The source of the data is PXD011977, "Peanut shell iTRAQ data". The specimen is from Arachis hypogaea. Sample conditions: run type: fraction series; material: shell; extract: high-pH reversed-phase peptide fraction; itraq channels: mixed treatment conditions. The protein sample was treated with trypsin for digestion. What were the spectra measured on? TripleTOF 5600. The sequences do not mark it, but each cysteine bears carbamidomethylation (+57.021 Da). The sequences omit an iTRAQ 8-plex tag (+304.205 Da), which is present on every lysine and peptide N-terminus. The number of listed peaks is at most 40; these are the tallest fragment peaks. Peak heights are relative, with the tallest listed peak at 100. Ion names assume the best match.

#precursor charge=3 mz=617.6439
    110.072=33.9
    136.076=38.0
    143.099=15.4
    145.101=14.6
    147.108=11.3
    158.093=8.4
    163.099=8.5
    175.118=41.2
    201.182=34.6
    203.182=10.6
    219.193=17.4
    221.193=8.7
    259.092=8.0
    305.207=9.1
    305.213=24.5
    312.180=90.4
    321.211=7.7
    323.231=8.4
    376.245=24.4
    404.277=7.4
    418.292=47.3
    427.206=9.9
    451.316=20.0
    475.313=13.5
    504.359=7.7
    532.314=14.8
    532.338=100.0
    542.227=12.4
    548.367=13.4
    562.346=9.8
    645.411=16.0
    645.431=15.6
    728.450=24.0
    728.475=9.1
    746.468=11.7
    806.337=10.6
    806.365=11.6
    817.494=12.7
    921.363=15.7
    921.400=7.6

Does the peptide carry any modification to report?
No reportable modification.

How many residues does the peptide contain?
13 amino acid residues.

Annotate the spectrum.
y1 +R = 175.118; y2 +H = 312.180; y3 +D = 427.206; y4 +D = 542.227; y6 +TY = 806.337; y7 +D = 921.363; b1 +L = 418.292; b2 +N = 532.338; b3 +I = 645.431; b4 +T = 746.468; b5 +A = 817.494; y1-17 = 158.093; b4-18 = 728.450; imm(H) = 110.072; imm(Y) = 136.076; whole tag = 305.213

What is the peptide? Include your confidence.
* LNITAIDTYDDHR (firm, 99%)

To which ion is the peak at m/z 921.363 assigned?
Peak m/z 921.363 -> y7: the last 7 residues (DTYDDHR), charge 1+.

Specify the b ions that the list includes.
b1, b2, b3, b4 and b5.

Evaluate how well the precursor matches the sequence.
Against the calculated m/z of 617.6565, the error is -20.4 ppm.